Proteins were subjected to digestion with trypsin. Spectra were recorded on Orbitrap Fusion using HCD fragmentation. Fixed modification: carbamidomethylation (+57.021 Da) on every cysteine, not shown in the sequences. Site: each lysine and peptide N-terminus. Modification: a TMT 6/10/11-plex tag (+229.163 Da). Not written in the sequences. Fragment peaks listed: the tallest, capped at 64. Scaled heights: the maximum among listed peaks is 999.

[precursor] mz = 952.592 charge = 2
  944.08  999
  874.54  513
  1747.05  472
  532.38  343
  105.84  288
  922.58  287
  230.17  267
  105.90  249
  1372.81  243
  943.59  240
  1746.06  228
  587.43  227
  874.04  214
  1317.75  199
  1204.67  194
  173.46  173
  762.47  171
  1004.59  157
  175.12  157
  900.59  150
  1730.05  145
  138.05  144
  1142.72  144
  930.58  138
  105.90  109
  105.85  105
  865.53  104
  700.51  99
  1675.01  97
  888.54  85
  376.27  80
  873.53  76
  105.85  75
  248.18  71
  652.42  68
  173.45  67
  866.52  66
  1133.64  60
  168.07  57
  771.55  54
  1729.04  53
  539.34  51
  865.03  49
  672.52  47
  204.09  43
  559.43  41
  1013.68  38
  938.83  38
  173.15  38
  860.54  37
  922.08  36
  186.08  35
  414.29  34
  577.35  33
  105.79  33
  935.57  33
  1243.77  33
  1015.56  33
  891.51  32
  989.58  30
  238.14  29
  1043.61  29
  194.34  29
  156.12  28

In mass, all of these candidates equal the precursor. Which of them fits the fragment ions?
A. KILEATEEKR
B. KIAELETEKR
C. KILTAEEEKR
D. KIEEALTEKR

Option B.

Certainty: 99%
Ion assignments: {"175.12": "y1", "230.17": "tag ion", "532.38": "y2", "559.43": "a1", "587.43": "b1", "672.52": "a2", "700.51": "b2", "762.47": "y4", "771.55": "b3", "865.53": "b9++", "891.51": "y5", "900.59": "b4", "943.59": "parent-H2O++", "944.08": "parent-NH3++", "1004.59": "y6", "1013.68": "b5", "1133.64": "y7", "1142.72": "b6", "1204.67": "y8", "1243.77": "b7", "1317.75": "y9", "1372.81": "b8", "1730.05": "b9"}